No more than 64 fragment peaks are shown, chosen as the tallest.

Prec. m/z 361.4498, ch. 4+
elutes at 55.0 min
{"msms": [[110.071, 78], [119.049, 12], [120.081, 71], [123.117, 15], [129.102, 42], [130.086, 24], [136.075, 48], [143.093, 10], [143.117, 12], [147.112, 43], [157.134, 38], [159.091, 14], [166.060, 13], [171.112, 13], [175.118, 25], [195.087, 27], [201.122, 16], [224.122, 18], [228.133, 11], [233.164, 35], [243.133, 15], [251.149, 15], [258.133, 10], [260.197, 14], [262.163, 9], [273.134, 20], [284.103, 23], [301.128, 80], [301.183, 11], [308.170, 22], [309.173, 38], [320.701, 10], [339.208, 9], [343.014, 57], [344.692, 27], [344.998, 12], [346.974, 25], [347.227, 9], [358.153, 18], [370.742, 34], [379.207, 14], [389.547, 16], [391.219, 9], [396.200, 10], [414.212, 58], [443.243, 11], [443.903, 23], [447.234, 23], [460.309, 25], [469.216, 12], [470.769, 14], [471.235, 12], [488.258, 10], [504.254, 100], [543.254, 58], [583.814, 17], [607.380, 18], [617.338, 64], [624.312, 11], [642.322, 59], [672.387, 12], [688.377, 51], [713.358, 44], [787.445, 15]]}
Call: LYHLEVALGHYK
Posterior probability: 0.99
Modified residues: none; Elemental formula: C69H103N17O17; Calculated mass: 1441.7718 Da; Intensity explained: 47%; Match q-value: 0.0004; Observed mass: 1441.770 Da
Fragment ions: {"147.112": "y1 +K", "447.234": "y3 +HY", "224.122": "y3^2", "504.254": "y4 +G", "617.338": "y5 +L", "309.173": "y5^2", "688.377": "y6 +A", "344.692": "y6^2", "787.445": "y7 +V", "583.814": "y10^2 +HLE", "389.547": "y10^3", "443.903": "y11^3 +Y", "414.212": "b3 +LYH", "129.102": "y1-H2O", "130.086": "y1-NH3", "396.200": "b3-H2O", "308.170": "int. LGH", "379.207": "int. ALGH", "471.235": "int. LGHY", "543.254": "int. YHLE", "110.071": "imm(H)", "136.075": "imm(Y)"}

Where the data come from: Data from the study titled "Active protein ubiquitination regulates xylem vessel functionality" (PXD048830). The sample was prepared from Arabidopsis thaliana. Conditions of this sample: material: seedling; treatment: dexamethasone (DEX); dose: 10 uM; time: 6 h; medium: Murashige and Skoog medium; extract: ubiquitin remnant (K-ε-GG) peptide immunoprecipitation. Cleavage enzyme: trypsin. Fragment spectra were generated by HCD and measured on Q Exactive Plus.